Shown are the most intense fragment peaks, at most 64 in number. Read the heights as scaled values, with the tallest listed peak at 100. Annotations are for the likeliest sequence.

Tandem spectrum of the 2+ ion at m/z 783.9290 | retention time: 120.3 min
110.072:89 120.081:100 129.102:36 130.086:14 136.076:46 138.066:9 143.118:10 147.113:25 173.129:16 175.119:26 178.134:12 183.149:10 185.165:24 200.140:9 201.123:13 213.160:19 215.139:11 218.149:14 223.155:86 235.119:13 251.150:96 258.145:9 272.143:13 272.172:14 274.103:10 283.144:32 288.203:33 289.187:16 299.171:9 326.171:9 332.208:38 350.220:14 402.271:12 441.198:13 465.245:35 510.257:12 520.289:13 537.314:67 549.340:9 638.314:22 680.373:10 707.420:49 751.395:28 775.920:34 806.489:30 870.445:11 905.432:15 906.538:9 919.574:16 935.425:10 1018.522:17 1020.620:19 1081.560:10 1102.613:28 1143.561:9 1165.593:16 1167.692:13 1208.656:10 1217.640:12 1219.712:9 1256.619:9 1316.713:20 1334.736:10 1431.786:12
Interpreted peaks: H immonium = 110.072, F immonium = 120.081, y1-H2O = 129.102, y1-NH3 = 130.086, y1 = 147.113, internal LV-CO = 185.165, y2-H2O = 200.140, y2-NH3 = 201.123, internal LV = 213.160, y2 = 218.149, a2 = 223.155, b2 = 251.150, y3 = 289.187, internal DPI = 326.171, b3-H2O = 332.208, b3 = 350.220, y4 = 402.271, internal DPID = 441.198, b4 = 465.245, y5 = 549.340, b8 = 905.432, b9 = 1018.522, y10 = 1102.613, b10 = 1165.593, y11 = 1217.640, y12 = 1316.713
Top hit: HLVDPIDDLFIAAK - high
Modifications: none
Chemical formula: C73H115N17O21
Monoisotopic mass: 1565.8453 Da
Mass error: -1.2 ppm
Share of listed intensity explained: 53%
Source protein: D-glutamate cyclase (dglucy, A0A8C4GHY8)
Residues: 529-542
Species: Dicentrarchus labrax
Neutral mass: 1565.843 Da
Residues the ladder does not order: H1-L2, P5-D8

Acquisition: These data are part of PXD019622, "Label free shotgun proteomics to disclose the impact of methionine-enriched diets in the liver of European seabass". The material is from Dicentrarchus labrax. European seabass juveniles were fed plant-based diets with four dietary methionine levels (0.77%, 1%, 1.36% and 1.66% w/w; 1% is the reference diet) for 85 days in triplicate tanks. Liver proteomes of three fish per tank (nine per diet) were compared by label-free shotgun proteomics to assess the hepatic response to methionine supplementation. Sample details: material: liver; time: 85 days of feeding. Proteins were proteolysed with trypsin. Analysis was carried out on Q Exactive.